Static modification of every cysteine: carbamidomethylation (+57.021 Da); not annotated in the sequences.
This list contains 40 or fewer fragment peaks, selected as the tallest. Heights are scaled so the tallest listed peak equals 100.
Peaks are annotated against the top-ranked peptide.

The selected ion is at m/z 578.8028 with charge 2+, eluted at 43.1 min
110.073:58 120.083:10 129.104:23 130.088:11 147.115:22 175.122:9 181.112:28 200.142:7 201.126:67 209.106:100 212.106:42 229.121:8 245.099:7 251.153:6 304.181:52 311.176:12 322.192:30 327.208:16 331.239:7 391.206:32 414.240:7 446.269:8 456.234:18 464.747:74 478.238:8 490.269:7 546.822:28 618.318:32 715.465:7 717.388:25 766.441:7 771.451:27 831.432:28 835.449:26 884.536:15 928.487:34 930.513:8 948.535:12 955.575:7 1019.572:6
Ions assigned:
y1: 147.115
y3: 331.239
y4: 446.269
y6: 618.318
y7: 717.388
y8: 831.432
y9: 928.487
y9++: 464.747
b2: 229.121
y1-H2O: 129.104
y1-NH3: 130.088
y9-NH3++: 456.234
a2: 201.126
internal PNV: 311.176
Best hit: DIPNVGDDALK
Match confidence: 99%
Runners-up: n/a
Modified residues: none | Formula: C49H81N13O19 | Bond coverage: 7 of 10 | From protein: DNA-directed RNA polymerase subunit beta (rpoB, A0A1D2JV75) | Protein positions: 810-820 | Protein's organism: Brochothrix thermosphacta | Observed mass: 1155.591 Da | Order not fixed by the main ion series: D1-I2, G6-D7, A9-L10
Likely co-fragmented peptide: HALPFLSPM(+15.99)K/2 at m/z 578.82, with b2 209.106, b3 322.192, y3 391.206, y4 478.238, b7 766.441, y7 835.449, y8 948.535, y9 1019.572

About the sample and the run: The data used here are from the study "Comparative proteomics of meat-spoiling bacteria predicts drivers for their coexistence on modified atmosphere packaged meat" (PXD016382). Sample details: material: bacterial cells; medium: meat simulation medium; time: exponential growth phase. Digestion protease: trypsin. How were the spectra acquired? On Q Exactive HF-X, using HCD.